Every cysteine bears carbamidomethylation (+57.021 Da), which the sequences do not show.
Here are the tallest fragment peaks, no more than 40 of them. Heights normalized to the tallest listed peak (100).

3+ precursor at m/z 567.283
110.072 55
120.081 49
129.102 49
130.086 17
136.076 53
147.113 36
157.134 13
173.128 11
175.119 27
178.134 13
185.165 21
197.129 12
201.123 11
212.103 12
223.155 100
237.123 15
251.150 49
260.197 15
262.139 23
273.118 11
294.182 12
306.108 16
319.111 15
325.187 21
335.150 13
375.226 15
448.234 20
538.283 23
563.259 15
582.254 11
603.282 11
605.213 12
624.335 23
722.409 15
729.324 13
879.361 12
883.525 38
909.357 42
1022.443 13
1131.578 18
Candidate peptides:
1) TYEHYNAVAIYLDK - probable
Mods: none | Formula: C79H114N18O24 | Calculated monoisotopic mass: 1698.8253 Da | Intensity explained: 33% | Bonds covered: 6 of 13 | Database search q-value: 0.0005 | Precursor neutral mass: 1698.827 Da | Order taken from the database: T1-A7, A9-I10
Explained peaks: 147.113 y1 +K, 262.139 y2 +D, 375.226 y3 +L, 538.283 y4 +Y, 722.409 y6 +AI, 879.361 b7, 129.102 y1-H2O, 130.086 y1-NH3, 237.123 a2, 110.072 imm H, 136.076 imm Y

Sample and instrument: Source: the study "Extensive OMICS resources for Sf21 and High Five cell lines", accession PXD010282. The study's record names Spodoptera frugiperda and Trichoplusia ni. Recorded for this sample: strain: Sf21; material: cells; extract: tryptic peptides, high pH reversed-phase prefractionated; method: MaxQuant Andromeda peak list, HCD FTMS. Proteins were cut into peptides with trypsin. Charge deconvolution was applied to those fragments whose charge was readable.